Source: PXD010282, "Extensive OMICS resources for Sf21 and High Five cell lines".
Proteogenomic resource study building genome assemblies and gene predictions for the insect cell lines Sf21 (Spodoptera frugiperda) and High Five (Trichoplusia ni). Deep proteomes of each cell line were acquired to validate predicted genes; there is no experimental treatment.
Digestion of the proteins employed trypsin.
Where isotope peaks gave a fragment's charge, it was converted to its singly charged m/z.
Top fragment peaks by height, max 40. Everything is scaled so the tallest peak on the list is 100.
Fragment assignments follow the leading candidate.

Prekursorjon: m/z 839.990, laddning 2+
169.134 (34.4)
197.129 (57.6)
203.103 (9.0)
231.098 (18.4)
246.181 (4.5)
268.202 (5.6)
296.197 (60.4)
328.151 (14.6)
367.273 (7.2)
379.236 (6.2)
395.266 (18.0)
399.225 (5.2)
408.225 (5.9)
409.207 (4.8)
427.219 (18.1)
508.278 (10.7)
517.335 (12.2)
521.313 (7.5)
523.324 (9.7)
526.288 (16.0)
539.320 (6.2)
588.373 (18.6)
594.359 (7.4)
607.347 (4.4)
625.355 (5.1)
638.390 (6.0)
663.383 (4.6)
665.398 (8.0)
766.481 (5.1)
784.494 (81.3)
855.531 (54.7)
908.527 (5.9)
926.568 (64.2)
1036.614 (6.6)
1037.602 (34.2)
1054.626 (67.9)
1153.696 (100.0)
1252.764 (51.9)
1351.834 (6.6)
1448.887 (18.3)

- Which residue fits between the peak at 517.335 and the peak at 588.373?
  The gap amounts to 71.038; the matching residue is alanine (A) at residue mass 71.037.

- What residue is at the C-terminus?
  K, that is, lysine.

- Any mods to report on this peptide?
  No, none to report.

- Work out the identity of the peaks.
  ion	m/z
int. PV-CO	169.134
int. PV	197.129
a2	203.103
b2	231.098
y2	246.181
int. PVV	296.197
b3	328.151
int. PVVV	395.266
a4	399.225
b4-H2O	409.207
b4	427.219
b5-H2O	508.278
y5	517.335
int. PVVVQ	523.324
b5	526.288
int. PVAGTI	539.320
y6	588.373
int. PVVVQA	594.359
b6-H2O	607.347
b6	625.355
y8-H2O	766.481
y8	784.494
y9	855.531
y10	926.568
y11-H2O	1036.614
y11-NH3	1037.602
y11	1054.626
y12	1153.696
y13	1252.764
y14	1351.834
y15	1448.887

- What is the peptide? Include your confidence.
  1. TEPVVVQAAPVAGTIVK	99%

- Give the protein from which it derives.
  Uncharacterized protein LOC113505135 (LOC113505135, A0A7E5WSA1, Trichoplusia ni), residues 457 to 473.

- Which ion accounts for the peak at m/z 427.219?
  The peak at m/z 427.219 is assigned to b4, which represents the first 4 residues (TEPV), charge 1+.